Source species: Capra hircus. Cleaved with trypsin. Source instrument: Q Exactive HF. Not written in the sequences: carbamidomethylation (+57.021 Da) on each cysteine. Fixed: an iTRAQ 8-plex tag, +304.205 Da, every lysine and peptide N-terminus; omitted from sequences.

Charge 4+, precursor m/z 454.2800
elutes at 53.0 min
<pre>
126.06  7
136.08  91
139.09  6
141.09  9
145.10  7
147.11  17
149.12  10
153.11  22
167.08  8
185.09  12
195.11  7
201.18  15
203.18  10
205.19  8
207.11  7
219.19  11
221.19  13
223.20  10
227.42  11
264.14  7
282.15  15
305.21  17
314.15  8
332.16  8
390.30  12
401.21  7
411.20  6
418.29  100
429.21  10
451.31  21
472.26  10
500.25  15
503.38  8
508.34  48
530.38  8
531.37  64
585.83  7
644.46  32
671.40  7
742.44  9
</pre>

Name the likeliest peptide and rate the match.
- LIIPPSFAYGK (confident)

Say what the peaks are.
Imm-Y at 136.08; int. PS-H2O at 167.08; int. PS at 185.09; int. PP at 195.11; int. PPS at 282.15; intact tag at 305.21; int. PSF at 332.16; a1 at 390.30; b1 at 418.29; y1 at 451.31; int. PPSFA at 500.25; a2 at 503.38; y2 at 508.34; b2 at 531.37; y8^2+ at 585.83; b3 at 644.46; y3 at 671.40; y4 at 742.44

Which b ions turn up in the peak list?
b1, b2 and b3.

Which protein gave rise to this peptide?
peptidylprolyl isomerase (A0A8C2NTG0), residues 111 to 121; number of other genes with the same peptide: 2.

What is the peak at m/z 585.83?
What appears at m/z 585.83 is y8^2+, namely the last 8 residues (PPSFAYGK), charge 2+.